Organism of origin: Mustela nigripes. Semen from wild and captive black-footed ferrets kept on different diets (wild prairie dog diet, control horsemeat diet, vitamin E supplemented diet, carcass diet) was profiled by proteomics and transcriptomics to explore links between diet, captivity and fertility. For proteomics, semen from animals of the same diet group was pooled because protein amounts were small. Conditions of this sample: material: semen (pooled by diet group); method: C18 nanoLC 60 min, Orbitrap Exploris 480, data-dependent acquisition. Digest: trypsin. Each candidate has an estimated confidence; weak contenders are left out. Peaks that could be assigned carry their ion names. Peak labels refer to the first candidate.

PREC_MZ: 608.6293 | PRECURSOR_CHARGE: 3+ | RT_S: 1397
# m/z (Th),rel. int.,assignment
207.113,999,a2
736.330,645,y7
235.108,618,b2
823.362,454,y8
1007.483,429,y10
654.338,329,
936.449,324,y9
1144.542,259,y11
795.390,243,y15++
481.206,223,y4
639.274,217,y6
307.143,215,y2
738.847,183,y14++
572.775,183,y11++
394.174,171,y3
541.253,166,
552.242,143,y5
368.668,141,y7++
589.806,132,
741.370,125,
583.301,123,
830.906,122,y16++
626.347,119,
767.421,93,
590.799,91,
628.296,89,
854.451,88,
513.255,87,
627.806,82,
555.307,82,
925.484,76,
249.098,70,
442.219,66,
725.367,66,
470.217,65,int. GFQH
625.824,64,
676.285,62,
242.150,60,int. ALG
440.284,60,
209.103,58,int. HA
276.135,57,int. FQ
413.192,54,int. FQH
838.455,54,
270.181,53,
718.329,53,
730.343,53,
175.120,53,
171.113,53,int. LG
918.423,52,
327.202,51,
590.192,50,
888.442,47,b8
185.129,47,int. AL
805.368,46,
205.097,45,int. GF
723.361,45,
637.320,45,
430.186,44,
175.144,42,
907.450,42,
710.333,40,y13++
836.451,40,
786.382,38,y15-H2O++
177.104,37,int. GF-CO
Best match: YALGFQHALSPSASSC(+57.02)K (99%)
Calculated monoisotopic mass: 1822.8672 Da | Precursor mass error: -0.6 ppm | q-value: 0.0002 | Protein: A-kinase anchor protein 4 (AKAP4, A0A8U0MUB6) | Position in protein: 112-128 | Neutral mass: 1822.866 Da | Order taken from the database: F5-Q6, C16-K17